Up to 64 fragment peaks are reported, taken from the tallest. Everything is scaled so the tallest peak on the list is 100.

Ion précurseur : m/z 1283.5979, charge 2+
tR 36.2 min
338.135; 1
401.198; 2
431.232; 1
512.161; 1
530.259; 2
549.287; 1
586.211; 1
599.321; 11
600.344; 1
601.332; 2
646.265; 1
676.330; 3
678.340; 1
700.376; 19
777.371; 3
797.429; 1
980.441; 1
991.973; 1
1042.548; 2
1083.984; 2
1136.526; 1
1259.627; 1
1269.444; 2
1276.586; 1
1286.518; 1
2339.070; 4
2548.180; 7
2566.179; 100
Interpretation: DLATFQTN[+0.9840]SDGGVGC[+57.0215]GTALTPAGQAR
How sure: tentative, 45%
Also possible: DLATFQTNSDGGVGC[+57.0215]GTALTPAGQAR isolated at M+1 (tentative, 40%)
The 1 Da shift has two readings: isotope or deamidation.
From protein: TonB-dependent receptor (CCNA_03444, A0A0H3CDA5)
Residues: 482-507
Protein's organism: Caulobacter vibrioides
Precursor neutral mass: 2565.181 Da
Peak labels (first sequence):
- 401.198: b4+
- 431.232: y4+
- 530.259: b5-H2O+
- 599.321: y6+
- 676.330: b6+
- 700.376: y7+
- 777.371: b7+
- 1042.548: y11+
- 1259.627: y13+
- 2566.179: p+

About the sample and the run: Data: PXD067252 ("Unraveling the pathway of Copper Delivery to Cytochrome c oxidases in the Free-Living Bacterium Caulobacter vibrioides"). The biological material was derived from Caulobacter vibrioides NA1000. Digested with trypsin. Instrument used: timsTOF Pro.